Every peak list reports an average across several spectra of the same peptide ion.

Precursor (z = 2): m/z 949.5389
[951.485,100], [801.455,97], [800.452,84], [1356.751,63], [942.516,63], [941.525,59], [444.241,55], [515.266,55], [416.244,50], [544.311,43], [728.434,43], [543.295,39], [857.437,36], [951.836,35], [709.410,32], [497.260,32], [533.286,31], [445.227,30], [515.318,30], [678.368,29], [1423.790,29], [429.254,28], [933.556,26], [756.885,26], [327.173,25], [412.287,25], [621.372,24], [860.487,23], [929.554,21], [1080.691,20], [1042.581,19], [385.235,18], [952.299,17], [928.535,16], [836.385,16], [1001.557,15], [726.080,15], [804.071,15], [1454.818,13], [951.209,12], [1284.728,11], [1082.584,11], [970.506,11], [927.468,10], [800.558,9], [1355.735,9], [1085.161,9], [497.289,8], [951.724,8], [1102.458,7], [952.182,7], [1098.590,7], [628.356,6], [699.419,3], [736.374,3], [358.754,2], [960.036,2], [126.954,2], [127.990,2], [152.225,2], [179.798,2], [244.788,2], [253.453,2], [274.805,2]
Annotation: 800.452: y8, 928.535: y9, 1042.581: y10, 1284.728: y12, 1355.735: y13, 678.368: y13++, 1454.818: y14, 444.241: b5, 543.295: b6, 970.506: b10, 1098.590: b11, 628.356: y6-H2O, 709.410: b8-H2O, 416.244: a5, 942.516: a10, 385.235: internal-GILT
Plausible peptides:
1. VSSAVVAIENKPGGILTSR (0.90)
Modifications: none; Theoretical neutral mass: 1897.0633 Da; Matched intensity: 30%; Bond coverage: 6 of 18; Residues the ladder does not order: V1-V5, I8-E9, P12-R19

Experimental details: Sample origin: Zea mays. Tandem mass spectra were obtained by CID.